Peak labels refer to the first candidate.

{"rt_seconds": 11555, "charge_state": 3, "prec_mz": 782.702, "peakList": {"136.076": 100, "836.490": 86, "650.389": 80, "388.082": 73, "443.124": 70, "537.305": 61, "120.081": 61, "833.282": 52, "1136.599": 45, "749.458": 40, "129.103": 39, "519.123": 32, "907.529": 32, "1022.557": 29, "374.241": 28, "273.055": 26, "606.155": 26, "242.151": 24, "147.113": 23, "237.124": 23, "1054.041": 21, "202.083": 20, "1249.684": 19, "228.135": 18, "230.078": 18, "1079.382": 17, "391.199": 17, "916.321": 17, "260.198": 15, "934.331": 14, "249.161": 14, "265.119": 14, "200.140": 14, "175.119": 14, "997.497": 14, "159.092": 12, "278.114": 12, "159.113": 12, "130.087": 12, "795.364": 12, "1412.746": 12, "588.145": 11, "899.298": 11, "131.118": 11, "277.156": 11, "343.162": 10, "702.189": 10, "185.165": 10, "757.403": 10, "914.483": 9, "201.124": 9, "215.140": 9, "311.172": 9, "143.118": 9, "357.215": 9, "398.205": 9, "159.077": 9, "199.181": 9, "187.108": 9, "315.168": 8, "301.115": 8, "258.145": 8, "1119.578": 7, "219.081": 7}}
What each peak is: y1 (147.113) | y2 (260.198) | y3 (374.241) | y4 (537.305) | y5 (650.389) | y6 (749.458) | y7 (836.490) | y8 (907.529) | y9 (1022.557) | y10 (1136.599) | y11 (1249.684) | y12 (1412.746) | y13^2 (757.403) | y16^2 (914.483) | b2 (273.055) | b3 (388.082) | b4 (519.123) | b5 (606.155) | b7 (833.282) | b8 (934.331) | y1-H2O (129.103) | y1-NH3 (130.087) | y3-NH3 (357.215) | y10-NH3 (1119.578) | b5-H2O (588.145) | b6-H2O (702.189) | b8-H2O (916.321) | b9-H2O (1079.382) | internal-AS (159.077) | internal-SV-CO (159.113) | internal-SV (187.108) | internal-NL-CO (200.140) | internal-SN (202.083) | internal-LT (215.140) | internal-MS (219.081) | internal-NL (228.135) | internal-ND (230.078) | internal-TY-CO (237.124) | internal-YL-CO (249.161) | internal-ASV (258.145) | internal-TY (265.119) | internal-YL (277.156) | internal-YN (278.114) | internal-NDA (301.115) | internal-SNL (315.168) | internal-LND (343.162) | internal-YLN (391.199) | Y immonium (136.076)
Possible sequences: {"C[Pyro-carbamidomethyl]EDMSNLTYLNDASVLYNLK": "75%"}
Measured neutral mass: 2345.084 Da

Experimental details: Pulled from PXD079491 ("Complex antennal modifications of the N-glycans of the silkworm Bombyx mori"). Material from Bombyx mori was analysed. The study characterises the N-glycome and N-glycoproteome of the silkworm Bombyx mori larvae and pupae, including virus-susceptible and virus-resistant strains, and finds glucuronylated and phosphorylcholine-modified glycans. The deposited run is a HILIC-enriched tryptic glycopeptide sample used to identify which proteins carry these glycans. Recorded for this sample: extract: HILIC glycopeptide enrichment, trypsin in-solution digest. Protein digestion was performed with trypsin. MS instrument: Q Exactive HF | fragmentation: HCD.